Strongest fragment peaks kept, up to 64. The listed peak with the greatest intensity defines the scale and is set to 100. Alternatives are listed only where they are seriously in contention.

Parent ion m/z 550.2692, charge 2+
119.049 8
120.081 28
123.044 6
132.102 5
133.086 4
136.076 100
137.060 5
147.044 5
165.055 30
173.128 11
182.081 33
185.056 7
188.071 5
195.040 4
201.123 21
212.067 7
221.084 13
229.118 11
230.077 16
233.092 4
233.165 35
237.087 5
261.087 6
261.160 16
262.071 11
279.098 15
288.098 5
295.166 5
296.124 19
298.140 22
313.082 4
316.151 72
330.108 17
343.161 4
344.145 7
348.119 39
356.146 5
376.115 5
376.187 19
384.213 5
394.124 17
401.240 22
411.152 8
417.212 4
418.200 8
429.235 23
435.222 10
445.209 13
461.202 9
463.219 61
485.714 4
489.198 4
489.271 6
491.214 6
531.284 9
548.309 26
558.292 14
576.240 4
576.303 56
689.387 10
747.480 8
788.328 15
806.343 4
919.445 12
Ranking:
  ISDLFIDNY [secure, 99%]
Modifications: none
Theoretical neutral mass: 1098.5233 Da
Precursor error: +0.5 ppm
Matched intensity: 67%
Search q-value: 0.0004
Protein match: UPF0524 protein C3orf70 (C3orf70, A6NLC5)
Protein positions: 126-134
Taxon: Homo sapiens
Peak labels:
119.049 8 ?
120.081 28 immonium F
123.044 6 ?
132.102 5 ?
133.086 4 ?
136.076 100 immonium Y
137.060 5 ?
147.044 5 ?
165.055 30 ?
173.128 11 a2
182.081 33 y1
185.056 7 ?
188.071 5 ?
195.040 4 ?
201.123 21 b2
212.067 7 ?
221.084 13 ?
229.118 11 DL internal
230.077 16 DN internal
233.092 4 ?
233.165 35 LF-CO internal
237.087 5 ?
261.087 6 ?
261.160 16 LF internal
262.071 11 ?
279.098 15 y2-NH3
288.098 5 ?
295.166 5 ?
296.124 19 y2
298.140 22 b3-H2O
313.082 4 ?
316.151 72 b3
330.108 17 ?
343.161 4 IDN internal
344.145 7 ?
348.119 39 ?
356.146 5 ?
376.115 5 ?
376.187 19 DLF internal
384.213 5 ?
394.124 17 y3-NH3
401.240 22 a4
411.152 8 y3
417.212 4 ?
418.200 8 ?
429.235 23 b4
435.222 10 ?
445.209 13 ?
461.202 9 ?
463.219 61 SDLF internal
485.714 4 ?
489.198 4 ?
489.271 6 DLFI internal
491.214 6 ?
531.284 9 ?
548.309 26 a5
558.292 14 b5-H2O
576.240 4 ?
576.303 56 b5
689.387 10 b6
747.480 8 ?
788.328 15 ?
806.343 4 ?
919.445 12 ?

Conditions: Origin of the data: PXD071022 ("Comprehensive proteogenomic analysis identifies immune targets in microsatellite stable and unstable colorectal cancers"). Biological source: Homo sapiens. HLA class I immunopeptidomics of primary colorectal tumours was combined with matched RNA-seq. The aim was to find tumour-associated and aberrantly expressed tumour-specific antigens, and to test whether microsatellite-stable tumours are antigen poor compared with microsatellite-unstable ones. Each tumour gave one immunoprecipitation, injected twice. Conditions of this sample: material: primary tumor tissue (rectum); clinical group: rectum adenocarcinoma; extract: HLA class I peptides (W6/32 immunoprecipitation). Prep note: protease digestion skipped. The peptides were measured on Orbitrap Ascend.